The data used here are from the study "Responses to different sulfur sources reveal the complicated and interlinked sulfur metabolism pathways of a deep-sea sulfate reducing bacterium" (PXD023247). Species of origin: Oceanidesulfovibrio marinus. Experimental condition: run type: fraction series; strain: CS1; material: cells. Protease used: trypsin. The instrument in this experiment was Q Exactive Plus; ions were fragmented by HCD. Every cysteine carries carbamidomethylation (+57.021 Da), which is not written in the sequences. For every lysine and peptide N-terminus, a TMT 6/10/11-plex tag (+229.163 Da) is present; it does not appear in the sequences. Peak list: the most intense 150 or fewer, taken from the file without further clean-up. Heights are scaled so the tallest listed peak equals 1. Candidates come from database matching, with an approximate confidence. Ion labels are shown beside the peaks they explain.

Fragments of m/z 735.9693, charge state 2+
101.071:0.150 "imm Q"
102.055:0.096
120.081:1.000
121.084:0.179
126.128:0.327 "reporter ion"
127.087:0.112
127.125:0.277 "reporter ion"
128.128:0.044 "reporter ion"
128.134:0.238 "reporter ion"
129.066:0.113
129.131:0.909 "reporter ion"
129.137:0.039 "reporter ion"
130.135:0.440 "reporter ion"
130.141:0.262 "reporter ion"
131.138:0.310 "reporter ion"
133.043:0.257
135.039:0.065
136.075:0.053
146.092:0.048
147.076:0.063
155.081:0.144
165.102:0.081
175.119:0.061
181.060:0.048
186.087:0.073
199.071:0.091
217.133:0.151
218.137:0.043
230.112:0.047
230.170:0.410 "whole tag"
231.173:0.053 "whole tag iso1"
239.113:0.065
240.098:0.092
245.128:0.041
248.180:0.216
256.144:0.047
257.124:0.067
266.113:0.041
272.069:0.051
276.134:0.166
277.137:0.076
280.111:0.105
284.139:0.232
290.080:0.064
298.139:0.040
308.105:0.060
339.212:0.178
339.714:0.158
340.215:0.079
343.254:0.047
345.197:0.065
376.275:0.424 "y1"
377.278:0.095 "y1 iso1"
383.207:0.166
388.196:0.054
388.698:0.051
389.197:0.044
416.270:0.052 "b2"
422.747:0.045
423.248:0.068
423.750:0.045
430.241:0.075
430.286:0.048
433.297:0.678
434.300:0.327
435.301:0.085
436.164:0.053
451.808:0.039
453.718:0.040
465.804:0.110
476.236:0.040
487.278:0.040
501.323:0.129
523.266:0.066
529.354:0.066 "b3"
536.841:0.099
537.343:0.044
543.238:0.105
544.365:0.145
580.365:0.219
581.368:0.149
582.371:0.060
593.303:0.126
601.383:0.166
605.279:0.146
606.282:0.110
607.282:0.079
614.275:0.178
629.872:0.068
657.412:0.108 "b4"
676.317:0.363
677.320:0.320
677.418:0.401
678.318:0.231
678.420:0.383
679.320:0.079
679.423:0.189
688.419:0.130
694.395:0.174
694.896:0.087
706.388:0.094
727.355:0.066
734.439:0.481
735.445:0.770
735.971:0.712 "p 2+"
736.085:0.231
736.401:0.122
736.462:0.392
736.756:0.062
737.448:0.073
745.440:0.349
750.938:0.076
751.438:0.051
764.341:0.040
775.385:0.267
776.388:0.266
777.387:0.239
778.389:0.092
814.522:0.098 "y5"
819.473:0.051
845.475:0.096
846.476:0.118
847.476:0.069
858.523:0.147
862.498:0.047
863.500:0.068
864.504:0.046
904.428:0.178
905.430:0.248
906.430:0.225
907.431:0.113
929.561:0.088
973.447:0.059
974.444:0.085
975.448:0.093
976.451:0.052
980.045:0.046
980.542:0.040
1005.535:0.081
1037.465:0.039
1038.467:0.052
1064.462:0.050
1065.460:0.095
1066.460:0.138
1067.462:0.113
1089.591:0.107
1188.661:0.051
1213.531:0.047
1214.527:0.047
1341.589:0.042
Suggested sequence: SVIQPLLDK
Confidence: good, 90%
Modifications: only the fixed ones; Chemical formula: C62[13C]8H121N13[15N]2O18; Error: +1.2 ppm; Share of listed intensity explained: 22%; Bond coverage: 4 of 8; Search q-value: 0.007; From protein: Uncharacterized protein (DQK91_04130, A0A6P1ZL79); Organism: Oceanidesulfovibrio marinus; Observed mass: 1469.924 Da; Residues the ladder does not order: S1-V2, P5-D8